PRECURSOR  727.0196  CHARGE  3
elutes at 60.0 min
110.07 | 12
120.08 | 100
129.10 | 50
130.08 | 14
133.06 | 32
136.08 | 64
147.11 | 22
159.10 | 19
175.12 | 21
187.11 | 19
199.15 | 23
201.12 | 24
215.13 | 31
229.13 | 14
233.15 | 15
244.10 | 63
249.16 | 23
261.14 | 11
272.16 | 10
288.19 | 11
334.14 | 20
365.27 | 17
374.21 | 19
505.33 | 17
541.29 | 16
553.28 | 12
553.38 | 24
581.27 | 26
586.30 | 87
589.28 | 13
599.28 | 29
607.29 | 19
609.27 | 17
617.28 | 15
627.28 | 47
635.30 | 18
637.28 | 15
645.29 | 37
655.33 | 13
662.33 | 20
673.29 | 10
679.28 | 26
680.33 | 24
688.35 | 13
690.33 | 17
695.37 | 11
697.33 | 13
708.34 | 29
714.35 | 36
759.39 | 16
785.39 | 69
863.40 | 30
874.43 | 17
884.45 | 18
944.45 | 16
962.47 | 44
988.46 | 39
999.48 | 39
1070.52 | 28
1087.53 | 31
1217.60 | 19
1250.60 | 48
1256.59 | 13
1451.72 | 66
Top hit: M(ox)LIGM(ox)VDAVFADVAQPDQAR
Conf.: 99%
Molecular formula: C93H151N25O31S2; Bonds covered: 10 of 19; Precursor neutral mass: 2178.037 Da
Ion assignments:
ion	m/z
y1 +R	175.12
y5	586.30
y6 +Q	714.35
y7 +A	785.39
y8 +V	884.45
y9 +D	999.48
y10 +A	1070.52
y11 +F	1217.60
b3 +M(ox)LI	374.21
b8	863.40
b9 +V	962.47
y2-NH3	229.13
y6-NH3	697.33
b9-H2O	944.45
int. FAD	334.14
immonium F	120.08

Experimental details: Digested with trypsin.